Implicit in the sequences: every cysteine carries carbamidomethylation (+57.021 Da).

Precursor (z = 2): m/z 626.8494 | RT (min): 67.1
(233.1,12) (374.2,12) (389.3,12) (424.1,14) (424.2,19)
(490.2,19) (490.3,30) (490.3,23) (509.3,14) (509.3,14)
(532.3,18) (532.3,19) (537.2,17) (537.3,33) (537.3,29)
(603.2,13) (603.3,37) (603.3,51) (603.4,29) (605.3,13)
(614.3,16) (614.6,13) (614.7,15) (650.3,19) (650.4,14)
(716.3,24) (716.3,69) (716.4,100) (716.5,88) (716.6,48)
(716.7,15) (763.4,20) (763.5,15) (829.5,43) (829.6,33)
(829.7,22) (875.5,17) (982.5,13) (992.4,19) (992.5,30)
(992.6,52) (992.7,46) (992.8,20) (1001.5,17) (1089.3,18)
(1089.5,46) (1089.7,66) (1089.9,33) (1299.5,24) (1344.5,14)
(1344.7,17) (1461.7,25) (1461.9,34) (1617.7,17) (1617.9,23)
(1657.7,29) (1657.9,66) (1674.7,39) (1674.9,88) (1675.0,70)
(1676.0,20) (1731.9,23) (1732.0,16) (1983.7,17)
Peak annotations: [(389.3, "y3"), (490.3, "y4"), (603.3, "y5"), (716.4, "y6"), (829.5, "y7"), (992.6, "y8"), (1089.7, "y9"), (424.2, "b3"), (537.3, "b4"), (650.3, "b5"), (763.4, "b6"), (233.1, "a2"), (509.3, "a4")]
Call: YPYIIITNQK
Posterior probability: 99%
Molecular formula: C60H93N13O16; Calculated monoisotopic mass: 1251.6863 Da; Mass error: -1.7 ppm; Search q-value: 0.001; Measured neutral mass: 1251.684 Da

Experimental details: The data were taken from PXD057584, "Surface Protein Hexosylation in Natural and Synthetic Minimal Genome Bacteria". The study's record names Mycoplasmoides genitalium G37 and Mycoplasma mycoides subsp. capri str. GM12. The study tests whether the surface protein hexosylation system, which uses hexoses cleaved from exogenous oligosaccharides, is conserved in minimal-genome mycoplasmas, including the synthetic minimal bacterium JCVI-Syn3A. Membrane-enriched proteins were digested and analysed by LC-MS/MS to find hexosylated peptides and sites. Proteins were digested with trypsin. The spectra were recorded on LTQ Orbitrap Velos Pro. Fragments were measured at unit resolution, so match them within 0.5 m/z.